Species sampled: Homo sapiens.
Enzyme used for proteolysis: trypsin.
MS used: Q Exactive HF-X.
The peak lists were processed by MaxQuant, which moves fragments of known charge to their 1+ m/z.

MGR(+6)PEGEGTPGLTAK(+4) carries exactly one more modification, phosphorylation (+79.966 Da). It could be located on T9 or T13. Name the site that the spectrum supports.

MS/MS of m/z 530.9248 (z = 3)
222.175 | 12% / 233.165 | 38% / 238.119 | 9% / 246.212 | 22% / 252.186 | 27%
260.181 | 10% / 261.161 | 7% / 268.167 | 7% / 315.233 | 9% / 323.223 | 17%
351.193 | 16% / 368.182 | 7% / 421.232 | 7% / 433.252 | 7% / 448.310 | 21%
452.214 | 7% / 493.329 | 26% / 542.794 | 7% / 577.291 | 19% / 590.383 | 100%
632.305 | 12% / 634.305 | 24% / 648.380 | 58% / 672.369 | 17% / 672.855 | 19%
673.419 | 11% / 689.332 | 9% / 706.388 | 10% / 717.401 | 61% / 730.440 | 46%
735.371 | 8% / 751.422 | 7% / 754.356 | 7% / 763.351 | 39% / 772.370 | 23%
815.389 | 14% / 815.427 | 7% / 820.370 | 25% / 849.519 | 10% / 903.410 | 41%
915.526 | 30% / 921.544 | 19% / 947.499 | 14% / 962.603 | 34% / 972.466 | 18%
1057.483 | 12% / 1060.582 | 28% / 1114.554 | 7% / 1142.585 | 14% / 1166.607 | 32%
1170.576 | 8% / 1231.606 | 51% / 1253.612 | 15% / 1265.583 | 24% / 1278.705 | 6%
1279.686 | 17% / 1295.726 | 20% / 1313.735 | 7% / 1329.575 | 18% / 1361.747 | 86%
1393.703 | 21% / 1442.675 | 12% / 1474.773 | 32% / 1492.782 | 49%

Position of the modification: T9. Written out: MGR(+6)PEGEGT(ph)PGLTAK(+4). Ion evidence (y3 at 323.223, y5 at 493.329 and y6 at 590.383) fits T9, not T13.

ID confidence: very strong
Annotation: 222.175 = y2, 268.167 = internal PGL, 323.223 = y3, 351.193 = b3, 452.214 = b9-98^2+, 493.329 = y5, 577.291 = b5, 590.383 = y6, 634.305 = b6, 673.419 = y7-98, 730.440 = y8-98, 763.351 = b7, 820.370 = b8, 903.410 = b9-98, 1057.483 = b11-98, 1170.576 = b12-98, 1361.747 = y14-98